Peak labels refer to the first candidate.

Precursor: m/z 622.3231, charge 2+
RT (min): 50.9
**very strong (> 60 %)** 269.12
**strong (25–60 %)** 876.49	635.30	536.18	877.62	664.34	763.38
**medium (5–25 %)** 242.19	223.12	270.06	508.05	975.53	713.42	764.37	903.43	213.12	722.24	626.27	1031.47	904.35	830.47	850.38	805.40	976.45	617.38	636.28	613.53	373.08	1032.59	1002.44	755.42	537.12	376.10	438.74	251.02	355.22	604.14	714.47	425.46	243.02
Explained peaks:
- 269.12: y2 +SY
- 903.43: y8
- 1031.47: y9 +K
- 213.12: b2 +VL
- 713.42: b7
- 876.49: b8 +Y
- 438.74: b8++
- 975.53: b9 +V
- 613.53: prec-H2O++
- 714.47: b7 isotope
- 877.62: b8 isotope
- 976.45: b9 isotope
- 1032.59: y9 isotope
Suggested sequence: VLKPGSMYVSY - confident, 99%
Formula: C58H90N12O16S
Bonds covered: 5 of 10
Measured neutral mass: 1242.632 Da
Residues whose order the peaks leave open: V1-L2, P4-M7, S10-Y11

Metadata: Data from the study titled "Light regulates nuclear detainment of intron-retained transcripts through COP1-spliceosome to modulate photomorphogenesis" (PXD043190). Origin (species): Arabidopsis thaliana. Sample details: genotype: DCS5 overexpression (YFP tag); treatment: immunoprecipitation bait DCS5 (YFP tag). Proteins were proteolysed with trypsin. How were the spectra acquired? On Orbitrap Fusion, using HCD. Fragment masses are of low resolution, good to about 0.5 m/z.